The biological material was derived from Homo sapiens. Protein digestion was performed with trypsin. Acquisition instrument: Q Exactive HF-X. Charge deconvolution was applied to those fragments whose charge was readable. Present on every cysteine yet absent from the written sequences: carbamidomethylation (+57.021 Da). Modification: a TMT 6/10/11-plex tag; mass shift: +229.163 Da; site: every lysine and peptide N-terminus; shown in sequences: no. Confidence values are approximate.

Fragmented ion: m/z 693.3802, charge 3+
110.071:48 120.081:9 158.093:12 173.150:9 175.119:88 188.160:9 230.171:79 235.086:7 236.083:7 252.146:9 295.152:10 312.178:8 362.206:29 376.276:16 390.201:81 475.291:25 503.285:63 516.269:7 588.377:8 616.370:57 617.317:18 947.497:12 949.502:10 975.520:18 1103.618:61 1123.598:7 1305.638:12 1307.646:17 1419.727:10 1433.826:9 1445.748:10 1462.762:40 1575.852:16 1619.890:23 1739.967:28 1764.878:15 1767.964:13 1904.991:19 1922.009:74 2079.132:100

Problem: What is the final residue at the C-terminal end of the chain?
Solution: R, that is, arginine.

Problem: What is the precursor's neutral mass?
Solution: That works out to 2077.119 Da: (m/z − 1.00728) × 3.

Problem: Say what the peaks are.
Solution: [(110.071, "immonium H"), (120.081, "immonium F"), (158.093, "y1-17"), (175.119, "y1"), (230.171, "whole tag"), (295.152, "y2-17"), (312.178, "y2"), (362.206, "a1"), (390.201, "b1"), (475.291, "a2"), (503.285, "b2"), (516.269, "y4"), (588.377, "a3"), (616.370, "b3"), (617.317, "y5"), (975.520, "b6"), (1103.618, "y7"), (1445.748, "y10-17"), (1462.762, "y10"), (1575.852, "y11"), (1619.890, "b10")]

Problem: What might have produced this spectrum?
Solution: CILPFDKETGFHR
P(correct): 99%